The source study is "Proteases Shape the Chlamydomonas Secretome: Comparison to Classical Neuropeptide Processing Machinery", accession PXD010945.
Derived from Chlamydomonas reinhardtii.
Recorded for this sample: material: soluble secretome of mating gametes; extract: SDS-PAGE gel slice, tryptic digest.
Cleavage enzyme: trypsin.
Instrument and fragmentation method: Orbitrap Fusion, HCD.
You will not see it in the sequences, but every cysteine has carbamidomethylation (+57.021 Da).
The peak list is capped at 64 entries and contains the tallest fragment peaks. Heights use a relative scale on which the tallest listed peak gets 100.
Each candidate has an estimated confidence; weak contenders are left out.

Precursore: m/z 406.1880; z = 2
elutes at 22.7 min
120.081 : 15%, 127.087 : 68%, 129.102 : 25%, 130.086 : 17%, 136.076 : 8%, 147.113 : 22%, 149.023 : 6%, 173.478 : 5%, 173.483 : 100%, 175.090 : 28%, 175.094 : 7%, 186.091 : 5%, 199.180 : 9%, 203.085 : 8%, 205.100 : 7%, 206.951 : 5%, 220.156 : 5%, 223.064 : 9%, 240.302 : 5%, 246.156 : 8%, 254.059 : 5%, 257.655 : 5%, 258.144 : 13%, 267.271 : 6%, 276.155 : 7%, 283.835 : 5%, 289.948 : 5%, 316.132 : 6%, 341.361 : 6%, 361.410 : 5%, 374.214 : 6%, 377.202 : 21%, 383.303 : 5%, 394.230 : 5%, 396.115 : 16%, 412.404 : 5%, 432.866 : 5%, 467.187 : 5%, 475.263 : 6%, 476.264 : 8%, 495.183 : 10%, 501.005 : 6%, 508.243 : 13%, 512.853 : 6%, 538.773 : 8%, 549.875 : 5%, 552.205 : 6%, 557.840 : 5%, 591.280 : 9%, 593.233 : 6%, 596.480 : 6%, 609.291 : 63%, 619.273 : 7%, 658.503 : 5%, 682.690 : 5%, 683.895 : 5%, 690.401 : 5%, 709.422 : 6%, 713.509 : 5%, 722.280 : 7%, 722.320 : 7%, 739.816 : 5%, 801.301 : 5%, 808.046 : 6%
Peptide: AMTMTEK
Match confidence: 0.99
Next best: none found
Chemical formula: C32H58N8O12S2 | Calculated mass: 810.3616 Da | Share of listed intensity explained: 33% | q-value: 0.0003 | Measured neutral mass: 810.361 Da | Residues the ladder does not order: A1-M2
Assignments:
120.081 : 15% [unknown], 127.087 : 68% [unknown], 129.102 : 25% [y1-H2O], 130.086 : 17% [y1-NH3], 136.076 : 8% [unknown], 147.113 : 22% [y1], 149.023 : 6% [unknown], 173.478 : 5% [unknown], 173.483 : 100% [unknown], 175.090 : 28% [a2], 175.094 : 7% [unknown], 186.091 : 5% [unknown], 199.180 : 9% [unknown], 203.085 : 8% [b2], 205.100 : 7% [unknown], 206.951 : 5% [unknown], 220.156 : 5% [unknown], 223.064 : 9% [unknown], 240.302 : 5% [unknown], 246.156 : 8% [unknown], 254.059 : 5% [unknown], 257.655 : 5% [unknown], 258.144 : 13% [y2-H2O], 267.271 : 6% [unknown], 276.155 : 7% [y2], 283.835 : 5% [unknown], 289.948 : 5% [unknown], 316.132 : 6% [unknown], 341.361 : 6% [unknown], 361.410 : 5% [unknown], 374.214 : 6% [unknown], 377.202 : 21% [y3], 383.303 : 5% [unknown], 394.230 : 5% [unknown], 396.115 : 16% [unknown], 412.404 : 5% [unknown], 432.866 : 5% [unknown], 467.187 : 5% [unknown], 475.263 : 6% [unknown], 476.264 : 8% [unknown], 495.183 : 10% [unknown], 501.005 : 6% [unknown], 508.243 : 13% [y4], 512.853 : 6% [unknown], 538.773 : 8% [unknown], 549.875 : 5% [unknown], 552.205 : 6% [unknown], 557.840 : 5% [unknown], 591.280 : 9% [y5-H2O], 593.233 : 6% [unknown], 596.480 : 6% [unknown], 609.291 : 63% [y5], 619.273 : 7% [unknown], 658.503 : 5% [unknown], 682.690 : 5% [unknown], 683.895 : 5% [unknown], 690.401 : 5% [unknown], 709.422 : 6% [unknown], 713.509 : 5% [unknown], 722.280 : 7% [unknown], 722.320 : 7% [y6-H2O], 739.816 : 5% [unknown], 801.301 : 5% [unknown], 808.046 : 6% [unknown]